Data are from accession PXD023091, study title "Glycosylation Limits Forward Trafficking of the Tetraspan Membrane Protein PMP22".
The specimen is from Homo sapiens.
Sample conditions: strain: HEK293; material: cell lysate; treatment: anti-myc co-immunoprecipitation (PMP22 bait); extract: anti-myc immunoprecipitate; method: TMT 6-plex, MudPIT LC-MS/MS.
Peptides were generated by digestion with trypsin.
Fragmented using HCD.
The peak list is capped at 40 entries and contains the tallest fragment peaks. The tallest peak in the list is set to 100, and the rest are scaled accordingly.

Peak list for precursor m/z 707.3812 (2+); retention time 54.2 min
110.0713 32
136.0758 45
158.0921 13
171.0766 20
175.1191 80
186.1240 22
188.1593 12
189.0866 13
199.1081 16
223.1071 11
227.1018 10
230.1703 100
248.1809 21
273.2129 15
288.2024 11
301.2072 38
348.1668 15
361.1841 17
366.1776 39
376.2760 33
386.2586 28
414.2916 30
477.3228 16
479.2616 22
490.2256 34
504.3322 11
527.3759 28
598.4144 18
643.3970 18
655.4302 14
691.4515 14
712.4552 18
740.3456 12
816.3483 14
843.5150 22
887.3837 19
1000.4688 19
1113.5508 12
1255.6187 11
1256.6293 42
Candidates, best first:
1. [+229.1629]-ALLAGGPDEADR, confident, 99%
PTMs: a TMT 6/10/11-plex tag on the N-terminus
Precursor mass error: +1.1 ppm
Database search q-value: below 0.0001
Protein match: Lysosomal dipeptide transporter MFSD1 (MFSD1, Q9H3U5)
Residues: 10-21
Taxon: Homo sapiens
Precursor neutral mass: 1412.748 Da
Residues the ladder does not order: P7-D8, A10-D11
Matched peaks: y1 = 175.1191, y3 = 361.1841, y4 = 490.2256, y8 = 816.3483, y9 = 887.3837, y10 = 1000.4688, y11 = 1113.5508, b1 = 301.2072, b2 = 414.2916, b3 = 527.3759, b4 = 598.4144, b5 = 655.4302, b6 = 712.4552, y1-17 = 158.0921, a1 = 273.2129, intact tag = 230.1703